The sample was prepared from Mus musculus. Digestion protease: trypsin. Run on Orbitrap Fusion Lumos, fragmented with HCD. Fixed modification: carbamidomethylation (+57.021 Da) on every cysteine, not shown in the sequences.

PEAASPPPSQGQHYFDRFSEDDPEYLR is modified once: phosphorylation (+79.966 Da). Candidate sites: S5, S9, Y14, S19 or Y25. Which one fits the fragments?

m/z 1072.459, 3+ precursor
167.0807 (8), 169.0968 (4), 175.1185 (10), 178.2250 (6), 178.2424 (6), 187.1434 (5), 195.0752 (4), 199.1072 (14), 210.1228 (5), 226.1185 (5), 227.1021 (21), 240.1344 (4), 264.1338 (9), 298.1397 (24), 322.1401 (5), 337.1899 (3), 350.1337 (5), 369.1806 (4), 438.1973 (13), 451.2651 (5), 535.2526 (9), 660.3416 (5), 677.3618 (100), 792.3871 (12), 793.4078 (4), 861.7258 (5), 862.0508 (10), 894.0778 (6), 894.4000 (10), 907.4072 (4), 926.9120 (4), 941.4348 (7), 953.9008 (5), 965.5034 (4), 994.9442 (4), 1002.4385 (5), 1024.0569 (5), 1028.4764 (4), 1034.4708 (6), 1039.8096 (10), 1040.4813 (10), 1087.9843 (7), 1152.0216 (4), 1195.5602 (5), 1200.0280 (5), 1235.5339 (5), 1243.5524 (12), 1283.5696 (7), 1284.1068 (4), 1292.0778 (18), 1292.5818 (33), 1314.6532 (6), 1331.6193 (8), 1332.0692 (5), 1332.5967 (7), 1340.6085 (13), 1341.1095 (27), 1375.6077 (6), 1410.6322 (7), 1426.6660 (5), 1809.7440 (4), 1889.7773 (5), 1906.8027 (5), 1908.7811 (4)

y20(2+) at 1243.5524, y21(2+) at 1292.0778 and y22(2+) at 1340.6085 will fit S5 but will not fit S9. Placement on S5 fits y20(2+) at 1243.5524, y21(2+) at 1292.0778 and y22(2+) at 1340.6085; placement on Y14 does not. A fit to y20(2+) at 1243.5524, y21(2+) at 1292.0778 and y22(2+) at 1340.6085 is obtained with S5 and not with S19. The modification is placed on S5, which gives PEAAS[+79.9663]PPPSQGQHYFDRFSEDDPEYLR.

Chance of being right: 99%
Assignments: y1 = 175.12, y3 = 451.27, y5 = 677.36, y6 = 792.39, y7 = 907.41, y11 = 1426.67, y15(2+) = 994.94, y20(2+) = 1243.55, y21(2+) = 1292.08, y22(2+) = 1340.61, b2 = 227.10, b3 = 298.14, b4 = 369.18, y21-NH3(2+) = 1283.57, y24-H3PO4(2+) = 1410.63, b5-H3PO4 = 438.20, b6-H3PO4 = 535.25, a2 = 199.11, precursor-H3PO4(3+) = 1039.81, y21(2+)+i = 1292.58, y22(2+)+i = 1341.11